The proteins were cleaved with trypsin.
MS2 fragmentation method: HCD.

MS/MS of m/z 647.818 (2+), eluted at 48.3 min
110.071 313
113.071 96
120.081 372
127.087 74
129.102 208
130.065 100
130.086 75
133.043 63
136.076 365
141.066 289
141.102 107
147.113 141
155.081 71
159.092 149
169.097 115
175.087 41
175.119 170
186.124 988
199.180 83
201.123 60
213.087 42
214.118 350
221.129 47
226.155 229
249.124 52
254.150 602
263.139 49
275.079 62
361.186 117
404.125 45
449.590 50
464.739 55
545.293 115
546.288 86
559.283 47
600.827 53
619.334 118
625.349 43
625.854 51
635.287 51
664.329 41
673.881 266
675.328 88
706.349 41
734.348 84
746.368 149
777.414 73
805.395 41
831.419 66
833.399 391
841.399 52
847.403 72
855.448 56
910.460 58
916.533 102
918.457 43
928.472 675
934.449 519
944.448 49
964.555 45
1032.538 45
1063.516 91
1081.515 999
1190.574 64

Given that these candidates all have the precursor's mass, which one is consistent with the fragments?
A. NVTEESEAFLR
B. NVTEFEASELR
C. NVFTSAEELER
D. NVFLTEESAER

C: NVFTSAEELER.

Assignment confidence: 0.99
Peak labels:
  1081.515 y9
  186.124 a2
  934.449 y8
  833.399 y7
  120.081 Imm-F
  214.118 b2
  175.119 y1
  746.368 y6
  361.186 b3
  675.328 y5
  546.288 y4
  249.124 int. FT
  221.129 int. FT-CO